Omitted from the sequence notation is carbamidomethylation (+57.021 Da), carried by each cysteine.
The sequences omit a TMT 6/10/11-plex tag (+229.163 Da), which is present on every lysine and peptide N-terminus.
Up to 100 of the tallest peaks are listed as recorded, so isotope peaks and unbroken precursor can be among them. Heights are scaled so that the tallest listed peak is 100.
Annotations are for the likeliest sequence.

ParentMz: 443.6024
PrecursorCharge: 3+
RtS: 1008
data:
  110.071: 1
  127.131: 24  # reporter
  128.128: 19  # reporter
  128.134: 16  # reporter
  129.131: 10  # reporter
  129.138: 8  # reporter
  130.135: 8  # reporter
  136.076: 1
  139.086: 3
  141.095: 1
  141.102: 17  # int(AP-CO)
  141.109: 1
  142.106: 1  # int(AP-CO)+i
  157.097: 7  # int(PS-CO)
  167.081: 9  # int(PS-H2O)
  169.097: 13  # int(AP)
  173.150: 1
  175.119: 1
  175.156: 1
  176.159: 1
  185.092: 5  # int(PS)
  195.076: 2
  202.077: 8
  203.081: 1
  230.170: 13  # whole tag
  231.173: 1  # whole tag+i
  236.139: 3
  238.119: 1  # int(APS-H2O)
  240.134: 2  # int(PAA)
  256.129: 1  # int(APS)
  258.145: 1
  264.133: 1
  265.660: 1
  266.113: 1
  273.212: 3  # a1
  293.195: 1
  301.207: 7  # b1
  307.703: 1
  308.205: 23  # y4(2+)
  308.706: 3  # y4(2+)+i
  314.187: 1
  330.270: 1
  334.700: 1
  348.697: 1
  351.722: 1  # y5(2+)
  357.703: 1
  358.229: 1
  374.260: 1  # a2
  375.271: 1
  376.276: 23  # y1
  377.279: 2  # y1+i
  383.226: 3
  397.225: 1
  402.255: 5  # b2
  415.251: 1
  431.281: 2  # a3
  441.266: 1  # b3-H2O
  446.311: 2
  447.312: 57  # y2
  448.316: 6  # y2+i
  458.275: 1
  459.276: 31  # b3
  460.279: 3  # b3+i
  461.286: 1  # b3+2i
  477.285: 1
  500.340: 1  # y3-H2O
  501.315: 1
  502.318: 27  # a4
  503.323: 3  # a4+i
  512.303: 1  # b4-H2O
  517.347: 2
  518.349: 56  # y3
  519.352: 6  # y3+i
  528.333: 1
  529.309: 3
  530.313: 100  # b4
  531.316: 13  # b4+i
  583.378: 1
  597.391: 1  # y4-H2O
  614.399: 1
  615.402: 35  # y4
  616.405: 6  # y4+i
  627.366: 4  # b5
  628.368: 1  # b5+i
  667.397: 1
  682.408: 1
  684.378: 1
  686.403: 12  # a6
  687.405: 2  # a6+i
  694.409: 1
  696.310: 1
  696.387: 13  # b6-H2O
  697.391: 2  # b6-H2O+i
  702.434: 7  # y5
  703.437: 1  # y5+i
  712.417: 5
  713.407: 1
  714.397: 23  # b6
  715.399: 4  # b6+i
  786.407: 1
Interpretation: ATGAPSPAAK
Estimated probability: 99%
PTMs: only the fixed ones
Calculated monoisotopic mass: 1327.7865 Da
Cleavages seen: 9 of 9
Neutral mass: 1327.785 Da
Peptide ends: one end was not made by the enzyme
Residues the ladder does not order: none

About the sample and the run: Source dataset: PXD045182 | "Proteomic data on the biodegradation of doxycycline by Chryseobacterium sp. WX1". Biological source: Chryseobacterium sp. P567. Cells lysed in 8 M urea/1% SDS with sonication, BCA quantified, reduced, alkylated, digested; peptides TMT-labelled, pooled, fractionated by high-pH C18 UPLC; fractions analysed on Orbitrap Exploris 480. The sample: strain: WX1; material: cells; time: 24 h; medium: doxycycline degradation medium. Proteolysis: trypsin. Fragment spectra were generated by HCD and measured on Orbitrap Exploris 480.